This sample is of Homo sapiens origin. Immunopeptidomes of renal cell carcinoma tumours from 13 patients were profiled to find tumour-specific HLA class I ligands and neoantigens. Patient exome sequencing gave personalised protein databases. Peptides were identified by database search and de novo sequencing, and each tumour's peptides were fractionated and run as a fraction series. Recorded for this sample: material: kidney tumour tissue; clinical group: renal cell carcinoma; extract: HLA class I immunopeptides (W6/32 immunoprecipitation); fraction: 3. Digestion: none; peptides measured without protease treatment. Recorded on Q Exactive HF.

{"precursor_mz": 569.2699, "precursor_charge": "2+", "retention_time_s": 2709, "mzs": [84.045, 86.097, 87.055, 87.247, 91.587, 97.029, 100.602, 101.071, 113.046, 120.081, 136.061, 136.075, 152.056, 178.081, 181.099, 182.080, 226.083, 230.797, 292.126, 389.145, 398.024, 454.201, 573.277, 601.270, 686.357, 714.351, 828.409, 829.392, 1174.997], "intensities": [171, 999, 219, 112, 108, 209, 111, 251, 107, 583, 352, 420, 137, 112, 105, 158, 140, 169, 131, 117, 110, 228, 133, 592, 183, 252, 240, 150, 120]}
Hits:
1. [Gln->pyro-Glu]-QARDFINQY: 0.99
Mods: cyclisation to pyroglutamate on the N-terminus; Elemental formula: C51H72N14O16; Matched intensity: 64%; Cleavages seen: 4 of 8; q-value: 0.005; Organism: Homo sapiens
Peak labels:
y1	182.08
b4	454.20
b5	601.27
b6	714.35
y2-H2O	292.13
a1	84.05
a5	573.28
a6	686.36
L/I immonium	86.10
N immonium	87.06
Q immonium	101.07
F immonium	120.08
Y immonium	136.08